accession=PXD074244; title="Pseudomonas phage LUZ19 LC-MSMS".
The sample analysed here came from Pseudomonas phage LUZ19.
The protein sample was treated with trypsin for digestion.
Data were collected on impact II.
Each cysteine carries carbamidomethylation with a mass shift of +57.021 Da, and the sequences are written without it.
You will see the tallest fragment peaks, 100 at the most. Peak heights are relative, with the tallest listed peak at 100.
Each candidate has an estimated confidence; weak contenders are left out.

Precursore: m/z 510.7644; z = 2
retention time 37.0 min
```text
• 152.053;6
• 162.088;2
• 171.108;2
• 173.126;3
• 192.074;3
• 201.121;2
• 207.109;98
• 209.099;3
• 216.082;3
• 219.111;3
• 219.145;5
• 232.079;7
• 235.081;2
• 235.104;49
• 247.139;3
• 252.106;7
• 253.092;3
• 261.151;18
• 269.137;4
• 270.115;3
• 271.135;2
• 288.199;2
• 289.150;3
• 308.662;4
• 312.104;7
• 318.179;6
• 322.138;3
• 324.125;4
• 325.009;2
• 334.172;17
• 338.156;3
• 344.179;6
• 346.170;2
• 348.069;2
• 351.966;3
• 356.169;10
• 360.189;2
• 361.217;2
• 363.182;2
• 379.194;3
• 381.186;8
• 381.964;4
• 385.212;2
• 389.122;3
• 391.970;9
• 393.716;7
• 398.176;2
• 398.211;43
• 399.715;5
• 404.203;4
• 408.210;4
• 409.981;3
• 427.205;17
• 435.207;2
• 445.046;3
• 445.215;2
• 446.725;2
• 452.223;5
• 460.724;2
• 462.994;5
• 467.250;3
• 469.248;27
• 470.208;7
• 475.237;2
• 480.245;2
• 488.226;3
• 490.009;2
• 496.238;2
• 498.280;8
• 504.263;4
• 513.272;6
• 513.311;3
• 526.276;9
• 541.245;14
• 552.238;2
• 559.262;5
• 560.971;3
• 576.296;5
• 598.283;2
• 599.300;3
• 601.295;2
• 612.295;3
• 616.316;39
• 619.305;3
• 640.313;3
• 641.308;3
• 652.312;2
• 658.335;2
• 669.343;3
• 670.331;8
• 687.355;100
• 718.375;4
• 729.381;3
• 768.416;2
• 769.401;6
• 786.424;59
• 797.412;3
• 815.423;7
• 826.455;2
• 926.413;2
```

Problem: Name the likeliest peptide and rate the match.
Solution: SFVAFAHNK
Estimated confidence: 0.99

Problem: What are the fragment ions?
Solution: a2 at 207.109, int. AF at 219.111, b2 at 235.104, int. HN at 252.106, y2 at 261.151, y5^2+ at 308.662, int. FVA at 318.179, b3 at 334.172, y6^2+ at 344.179, int. FAH at 356.169, y3-17 at 381.186, y7^2+ at 393.716, y3 at 398.211, int. AFAH at 427.205, y4-17 at 452.223, y8^2+ at 467.250, y4 at 469.248, int. FAHN at 470.208, y5-17 at 599.300, y5 at 616.316, y6-17 at 670.331, y6 at 687.355, y7-17 at 769.401, y7 at 786.424

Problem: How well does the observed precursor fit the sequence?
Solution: Expected m/z 510.7667; deviation -4.5 ppm.

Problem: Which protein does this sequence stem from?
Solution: Internal virion protein (gp37, A9J7C5), residues 1192 to 1200.